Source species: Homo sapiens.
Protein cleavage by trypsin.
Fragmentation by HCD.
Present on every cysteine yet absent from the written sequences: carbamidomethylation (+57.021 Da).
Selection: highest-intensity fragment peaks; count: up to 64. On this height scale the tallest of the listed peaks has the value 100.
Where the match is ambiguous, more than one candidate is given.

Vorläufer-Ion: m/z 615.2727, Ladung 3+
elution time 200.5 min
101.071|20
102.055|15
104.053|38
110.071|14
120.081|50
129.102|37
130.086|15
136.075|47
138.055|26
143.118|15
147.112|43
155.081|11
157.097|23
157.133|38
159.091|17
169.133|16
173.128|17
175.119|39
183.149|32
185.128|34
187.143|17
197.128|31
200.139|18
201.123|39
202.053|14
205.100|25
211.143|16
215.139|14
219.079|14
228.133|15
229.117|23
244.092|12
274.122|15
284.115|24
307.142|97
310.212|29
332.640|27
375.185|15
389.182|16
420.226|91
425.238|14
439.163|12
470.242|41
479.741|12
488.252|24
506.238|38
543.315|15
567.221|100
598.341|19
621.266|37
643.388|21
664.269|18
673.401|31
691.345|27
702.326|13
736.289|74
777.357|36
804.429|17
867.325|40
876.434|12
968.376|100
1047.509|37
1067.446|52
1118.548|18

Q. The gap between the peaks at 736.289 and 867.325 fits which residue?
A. Observed 131.036, residue mass 131.040, matched to methionine (M).

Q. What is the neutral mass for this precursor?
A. 1842.796 Da. Working: subtract the proton mass 1.00728 from the m/z, then multiply by 3.

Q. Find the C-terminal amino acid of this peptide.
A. R = arginine.

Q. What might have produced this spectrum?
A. AM(ox)GYQPLVTMDDAMER (99%)

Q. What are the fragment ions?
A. [(101.071, "immonium Q"), (102.055, "immonium E"), (104.053, "immonium M"), (136.075, "immonium Y"), (155.081, "b2-CH4SO"), (175.119, "y1"), (219.079, "b2"), (310.212, "int PLV"), (389.182, "int YQP"), (439.163, "b4"), (506.238, "y4"), (567.221, "b5"), (621.266, "y5"), (664.269, "b6"), (736.289, "y6"), (777.357, "b7"), (867.325, "y7"), (876.434, "b8"), (968.376, "y8"), (1067.446, "y9")]

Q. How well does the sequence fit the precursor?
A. The theoretical m/z is 615.2723, which gives an error of +0.7 ppm.